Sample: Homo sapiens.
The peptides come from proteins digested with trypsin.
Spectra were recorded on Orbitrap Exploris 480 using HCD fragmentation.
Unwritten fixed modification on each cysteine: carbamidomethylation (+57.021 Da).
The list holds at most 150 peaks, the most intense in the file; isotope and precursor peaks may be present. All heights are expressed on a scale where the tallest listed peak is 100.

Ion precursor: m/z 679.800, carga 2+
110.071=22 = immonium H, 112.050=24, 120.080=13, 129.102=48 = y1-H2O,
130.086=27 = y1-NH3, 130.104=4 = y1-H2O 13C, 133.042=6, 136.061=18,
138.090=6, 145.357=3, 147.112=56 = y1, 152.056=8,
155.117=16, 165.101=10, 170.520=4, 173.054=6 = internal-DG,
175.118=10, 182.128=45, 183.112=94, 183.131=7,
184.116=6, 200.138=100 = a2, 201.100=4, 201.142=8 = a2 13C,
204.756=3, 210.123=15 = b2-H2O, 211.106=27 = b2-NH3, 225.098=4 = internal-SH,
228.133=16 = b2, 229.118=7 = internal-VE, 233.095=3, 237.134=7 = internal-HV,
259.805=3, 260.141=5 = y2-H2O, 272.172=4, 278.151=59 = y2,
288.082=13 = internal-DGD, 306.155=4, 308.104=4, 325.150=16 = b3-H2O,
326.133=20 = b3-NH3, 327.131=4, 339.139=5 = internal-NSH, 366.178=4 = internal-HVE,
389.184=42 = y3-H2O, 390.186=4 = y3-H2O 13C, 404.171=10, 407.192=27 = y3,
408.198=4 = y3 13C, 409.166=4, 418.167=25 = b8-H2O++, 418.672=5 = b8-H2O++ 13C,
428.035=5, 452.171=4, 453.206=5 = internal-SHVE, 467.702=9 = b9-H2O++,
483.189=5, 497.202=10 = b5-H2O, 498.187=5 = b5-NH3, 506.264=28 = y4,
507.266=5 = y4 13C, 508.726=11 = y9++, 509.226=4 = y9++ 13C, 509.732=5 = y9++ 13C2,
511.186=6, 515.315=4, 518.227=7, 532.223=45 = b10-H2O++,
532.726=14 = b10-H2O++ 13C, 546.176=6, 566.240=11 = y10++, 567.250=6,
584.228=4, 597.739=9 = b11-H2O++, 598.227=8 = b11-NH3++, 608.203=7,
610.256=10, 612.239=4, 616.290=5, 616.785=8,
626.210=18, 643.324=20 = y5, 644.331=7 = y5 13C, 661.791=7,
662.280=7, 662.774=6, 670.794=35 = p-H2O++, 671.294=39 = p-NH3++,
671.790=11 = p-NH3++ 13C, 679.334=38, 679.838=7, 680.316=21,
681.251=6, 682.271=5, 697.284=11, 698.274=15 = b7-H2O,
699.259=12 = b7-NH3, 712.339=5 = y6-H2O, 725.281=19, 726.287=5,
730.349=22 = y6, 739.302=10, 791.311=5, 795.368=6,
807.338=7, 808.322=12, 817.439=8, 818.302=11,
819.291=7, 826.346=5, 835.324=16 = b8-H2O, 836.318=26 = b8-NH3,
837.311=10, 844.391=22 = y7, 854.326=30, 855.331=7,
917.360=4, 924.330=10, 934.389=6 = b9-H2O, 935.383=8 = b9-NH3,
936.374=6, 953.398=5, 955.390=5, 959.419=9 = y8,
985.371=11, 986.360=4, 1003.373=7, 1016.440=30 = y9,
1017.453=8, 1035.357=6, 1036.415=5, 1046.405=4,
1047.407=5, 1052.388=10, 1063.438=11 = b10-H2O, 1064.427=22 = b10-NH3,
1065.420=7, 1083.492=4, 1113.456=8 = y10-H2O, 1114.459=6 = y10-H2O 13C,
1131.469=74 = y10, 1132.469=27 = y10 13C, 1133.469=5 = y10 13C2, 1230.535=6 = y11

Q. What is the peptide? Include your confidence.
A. QVDGDNSHVEMK
Probability: 0.99

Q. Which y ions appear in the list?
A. y1, y2, y3, y4, y5, y6, y7, y8, y9, y10 and y11.

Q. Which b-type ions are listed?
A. b2.

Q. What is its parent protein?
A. Transferrin receptor protein 1 (TFRC, P02786), residues 28 to 39.

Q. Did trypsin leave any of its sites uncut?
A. There are none.